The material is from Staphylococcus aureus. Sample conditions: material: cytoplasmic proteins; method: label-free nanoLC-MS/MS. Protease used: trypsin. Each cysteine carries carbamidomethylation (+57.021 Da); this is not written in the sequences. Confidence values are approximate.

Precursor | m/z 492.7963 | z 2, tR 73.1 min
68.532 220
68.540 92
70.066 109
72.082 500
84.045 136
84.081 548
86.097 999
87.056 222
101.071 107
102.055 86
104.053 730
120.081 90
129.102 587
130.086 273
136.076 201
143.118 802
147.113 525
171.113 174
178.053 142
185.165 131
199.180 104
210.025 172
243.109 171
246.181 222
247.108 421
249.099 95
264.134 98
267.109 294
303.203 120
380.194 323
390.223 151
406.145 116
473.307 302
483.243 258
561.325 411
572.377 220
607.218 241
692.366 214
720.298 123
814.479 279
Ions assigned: 72.082 = immonium V, 84.045 = immonium Q-NH3, 84.081 = immonium K-NH3, 86.097 = immonium L/I, 87.056 = immonium N, 101.071 = immonium Q, 129.102 = y(1)-H2O, 130.086 = y(1)-NH3, 143.118 = a(2), 147.113 = y(1), 171.113 = b(2), 243.109 = internal-NQ, 246.181 = y(2), 303.203 = y(3), 473.307 = y(5), 572.377 = y(6), 814.479 = y(8)
Putative peptide: GLNQVGLGVK
Assignment confidence: 99%
Other possibilities: none in contention
Molecular formula: C43H77N13O13
Intensity explained: 56%
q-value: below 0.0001
Precursor neutral mass: 983.578 Da
Stretches of unproven order: G1-L2, N3-Q4, G6-L7